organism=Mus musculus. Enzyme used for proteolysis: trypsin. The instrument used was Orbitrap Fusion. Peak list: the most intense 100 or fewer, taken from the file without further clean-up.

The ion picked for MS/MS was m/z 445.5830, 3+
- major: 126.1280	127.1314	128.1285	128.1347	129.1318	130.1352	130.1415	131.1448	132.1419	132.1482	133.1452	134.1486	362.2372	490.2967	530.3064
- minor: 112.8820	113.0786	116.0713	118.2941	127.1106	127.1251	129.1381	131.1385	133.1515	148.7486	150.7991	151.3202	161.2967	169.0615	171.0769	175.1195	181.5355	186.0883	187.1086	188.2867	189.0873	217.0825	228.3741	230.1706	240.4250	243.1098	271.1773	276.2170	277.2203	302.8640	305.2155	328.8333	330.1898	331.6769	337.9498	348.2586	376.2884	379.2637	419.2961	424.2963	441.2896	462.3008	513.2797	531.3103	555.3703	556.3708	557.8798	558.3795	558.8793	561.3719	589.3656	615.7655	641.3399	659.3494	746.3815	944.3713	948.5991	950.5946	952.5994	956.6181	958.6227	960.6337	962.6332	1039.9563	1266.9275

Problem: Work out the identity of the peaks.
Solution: 175.1195 y1 +R, 530.3064 y5, 659.3494 y6 +E, 746.3815 y7 +S, 362.2372 b1 +(tmtpro)-G, 490.2967 b2 +Q, 589.3656 b3 +V, 271.1773 y2-NH3, 513.2797 y5-NH3, 641.3399 y6-H2O, 462.3008 a2, 561.3719 a3, 186.0883 internal-GQ, 187.1086 internal-VS, 189.0873 internal-SE-CO, 217.0825 internal-SE, 243.1098 internal-GGQ, 305.2155 tag ion, 126.1280 tag reporter, 127.1251 tag reporter, 127.1314 tag reporter, 128.1285 tag reporter, 128.1347 tag reporter, 129.1318 tag reporter, 129.1381 tag reporter, 130.1352 tag reporter, 130.1415 tag reporter, 131.1385 tag reporter, 131.1448 tag reporter, 132.1419 tag reporter, 132.1482 tag reporter, 133.1452 tag reporter, 133.1515 tag reporter, 134.1486 tag reporter, 531.3103 y5 M+1

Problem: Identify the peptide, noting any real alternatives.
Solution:
  (tmtpro)-GQVSEGGQLR 99%

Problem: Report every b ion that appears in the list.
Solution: b1, b2 and b3.

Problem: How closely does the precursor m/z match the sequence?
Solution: -0.2 ppm, based on a calculated m/z of 445.5831.

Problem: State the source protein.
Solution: Sorting nexin-27 (Snx27, Q3UHD6), residues 57 to 66.

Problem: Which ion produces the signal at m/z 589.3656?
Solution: What appears at m/z 589.3656 is b3, namely the first 3 residues (GQV), charge 1+.